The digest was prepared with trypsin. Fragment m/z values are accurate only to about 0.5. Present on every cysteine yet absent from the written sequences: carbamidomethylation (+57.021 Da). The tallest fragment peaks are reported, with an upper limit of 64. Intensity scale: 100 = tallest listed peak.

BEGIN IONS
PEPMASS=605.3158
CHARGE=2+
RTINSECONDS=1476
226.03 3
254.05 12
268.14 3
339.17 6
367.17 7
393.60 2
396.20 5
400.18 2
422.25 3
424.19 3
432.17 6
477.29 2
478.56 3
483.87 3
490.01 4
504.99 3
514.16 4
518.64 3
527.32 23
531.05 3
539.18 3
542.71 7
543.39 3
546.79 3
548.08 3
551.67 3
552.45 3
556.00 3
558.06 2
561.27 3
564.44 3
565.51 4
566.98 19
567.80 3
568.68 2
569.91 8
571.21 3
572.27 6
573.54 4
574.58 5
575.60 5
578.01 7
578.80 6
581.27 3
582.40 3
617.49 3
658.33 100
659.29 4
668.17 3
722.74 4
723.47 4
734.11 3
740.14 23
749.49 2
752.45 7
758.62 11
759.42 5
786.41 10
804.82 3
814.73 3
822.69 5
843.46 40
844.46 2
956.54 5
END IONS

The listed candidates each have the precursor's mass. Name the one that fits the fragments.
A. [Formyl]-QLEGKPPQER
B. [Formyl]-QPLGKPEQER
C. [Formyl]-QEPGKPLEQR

Answer: B
Matched b and y ions: 3 for A, 15 for B and 4 for C.

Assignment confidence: highly likely
Peak identities:
ion	m/z
y3	432.17
y4	561.27
y5	658.33
y6	786.41
y7	843.46
y8	956.54
y9(2+)	527.32
b2	254.05
b3	367.17
b4	424.19
b5	552.45
a2	226.03
a3	339.17
a4	396.20
y5+i	659.29
y7+i	844.46